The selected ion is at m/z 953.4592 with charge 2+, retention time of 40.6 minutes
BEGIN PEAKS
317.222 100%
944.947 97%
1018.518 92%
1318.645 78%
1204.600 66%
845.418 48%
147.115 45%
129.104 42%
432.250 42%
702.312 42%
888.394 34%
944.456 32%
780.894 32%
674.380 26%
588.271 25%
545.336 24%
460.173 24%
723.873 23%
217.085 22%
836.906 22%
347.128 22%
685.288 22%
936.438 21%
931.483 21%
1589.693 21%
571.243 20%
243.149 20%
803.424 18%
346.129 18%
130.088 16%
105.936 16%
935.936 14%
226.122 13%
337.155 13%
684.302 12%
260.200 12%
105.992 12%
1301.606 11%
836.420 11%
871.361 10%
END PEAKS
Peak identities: 147.115 is y1 | 260.200 is y2 | 317.222 is y3 | 432.250 is y4 | 545.336 is y5 | 674.380 is y6 | 803.424 is y7 | 931.483 is y8 | 1018.518 is y9 | 1204.600 is y10 | 1318.645 is y11 | 723.873 is y12^2 | 780.894 is y13^2 | 845.418 is y14^2 | 217.085 is b2 | 346.129 is b3 | 460.173 is b4 | 588.271 is b5 | 702.312 is b6 | 888.394 is b7 | 1589.693 is b13 | 129.104 is y1-H2O | 130.088 is y1-NH3 | 1301.606 is y11-NH3 | 836.420 is y14-H2O^2 | 836.906 is y14-NH3^2 | 571.243 is b5-NH3 | 684.302 is b6-H2O | 685.288 is b6-NH3 | 871.361 is b7-NH3 | 944.456 is parent-H2O^2 | 944.947 is parent-NH3^2 | 243.149 is int NK
Likeliest peptide: TDENKNWSQEEIDGIK (99%)
Mass error: +15.0 ppm
Intensity explained: 91%
Protein match: DUF59 domain-containing protein (CKN69_10670, A0A2R8A0K3)
Protein's organism: Carnobacterium divergens
Residues the ladder does not order: T1-D2

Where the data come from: Sample conditions: material: bacterial cells; medium: meat simulation medium; time: exponential growth phase. Proteins were subjected to digestion with trypsin. Instrument and fragmentation method: Q Exactive HF-X, HCD.